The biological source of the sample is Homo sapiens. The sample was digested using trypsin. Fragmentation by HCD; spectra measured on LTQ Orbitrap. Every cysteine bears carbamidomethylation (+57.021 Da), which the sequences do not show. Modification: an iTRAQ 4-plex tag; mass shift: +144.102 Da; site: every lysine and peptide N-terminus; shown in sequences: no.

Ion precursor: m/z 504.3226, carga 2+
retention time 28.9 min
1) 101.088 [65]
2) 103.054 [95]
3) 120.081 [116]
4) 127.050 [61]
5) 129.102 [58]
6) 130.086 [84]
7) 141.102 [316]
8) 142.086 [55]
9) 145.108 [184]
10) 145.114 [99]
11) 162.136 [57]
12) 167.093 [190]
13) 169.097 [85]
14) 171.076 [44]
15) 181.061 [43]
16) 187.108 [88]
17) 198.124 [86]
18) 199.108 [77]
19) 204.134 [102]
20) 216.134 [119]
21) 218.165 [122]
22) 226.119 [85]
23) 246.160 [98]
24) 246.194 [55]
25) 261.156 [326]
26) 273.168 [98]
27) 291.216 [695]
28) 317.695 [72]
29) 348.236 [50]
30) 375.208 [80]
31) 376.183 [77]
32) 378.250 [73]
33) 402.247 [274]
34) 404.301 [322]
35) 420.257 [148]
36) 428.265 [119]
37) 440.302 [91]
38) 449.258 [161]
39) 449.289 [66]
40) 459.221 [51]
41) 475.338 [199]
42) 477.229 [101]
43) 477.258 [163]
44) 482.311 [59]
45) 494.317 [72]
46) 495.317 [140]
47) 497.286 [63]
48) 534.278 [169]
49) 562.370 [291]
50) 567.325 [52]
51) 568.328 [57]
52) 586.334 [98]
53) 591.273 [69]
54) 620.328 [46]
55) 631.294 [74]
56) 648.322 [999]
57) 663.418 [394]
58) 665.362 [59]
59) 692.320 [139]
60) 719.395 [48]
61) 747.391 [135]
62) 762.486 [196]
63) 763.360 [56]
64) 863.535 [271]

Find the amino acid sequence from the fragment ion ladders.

The precursor m/z of 504.3226 at charge 2+ translates to a neutral mass of 1006.631 Da.

Series: y; read from: C-terminus; start: water plus a proton (19.018):
y1 291.216: +272.198 = K(+144.10)
y2 404.301: +113.085 = L/I
y3 475.338: +71.037 = A
y4 562.370: +87.032 = S
y5 663.418: +101.048 = T
y6 762.486: +99.068 = V
The whole peptide (MH+) lies 245.15 above the last y ion, matching T with the terminal +144.10

The match is TVTSALK (calculated mass 1006.627 Da). The masses do not tell L from I, so that choice is not read from the ladders.

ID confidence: almost certain, 99%
Peak labels:
218.165 → a(1)+
246.160 → b(1)+
291.216 → y(1)+
404.301 → y(2)+
428.265 → b(3)-H2O+
475.338 → y(3)+
495.317 → prec-H2O++
562.370 → y(4)+
586.334 → b(5)-H2O+
663.418 → y(5)+
762.486 → y(6)+